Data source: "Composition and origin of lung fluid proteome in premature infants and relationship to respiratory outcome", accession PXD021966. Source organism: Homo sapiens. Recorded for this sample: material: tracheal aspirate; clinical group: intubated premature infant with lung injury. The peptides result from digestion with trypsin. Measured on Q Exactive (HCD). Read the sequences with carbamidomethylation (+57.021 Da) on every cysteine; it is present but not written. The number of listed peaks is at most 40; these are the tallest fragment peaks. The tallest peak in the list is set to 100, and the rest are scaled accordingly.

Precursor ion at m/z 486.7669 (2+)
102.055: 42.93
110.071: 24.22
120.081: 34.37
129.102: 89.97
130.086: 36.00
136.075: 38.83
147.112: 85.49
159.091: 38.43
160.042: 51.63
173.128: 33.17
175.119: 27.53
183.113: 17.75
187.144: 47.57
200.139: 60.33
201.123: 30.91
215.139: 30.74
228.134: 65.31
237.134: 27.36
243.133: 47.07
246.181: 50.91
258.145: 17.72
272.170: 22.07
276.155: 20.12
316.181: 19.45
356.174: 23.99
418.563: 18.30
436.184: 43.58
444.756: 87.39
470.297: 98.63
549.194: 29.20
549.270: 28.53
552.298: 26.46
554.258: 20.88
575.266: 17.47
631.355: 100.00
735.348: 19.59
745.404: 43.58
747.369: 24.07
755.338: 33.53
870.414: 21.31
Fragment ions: 175.119: y1+ +R; 272.170: y2+ +P; 631.355: y5+ +PYV; 316.181: y5++; 745.404: y6+ +N; 228.134: b2+ +IN; 200.139: a2+; 136.075: immonium Y
Proposed sequence: INNPYVPR
Match confidence: strong
Molecular formula: C44H69N13O12
Theoretical neutral mass: 971.5189 Da
Precursor mass error: +0.4 ppm
Intensity explained: 24%
Backbone bonds with an ion: 4 of 7
Protein match: Kappa-casein (CSN3, P07498)
Precursor neutral mass: 971.519 Da
Termini: one end was not made by the enzyme
Order taken from the database: I1-N2, P4-V6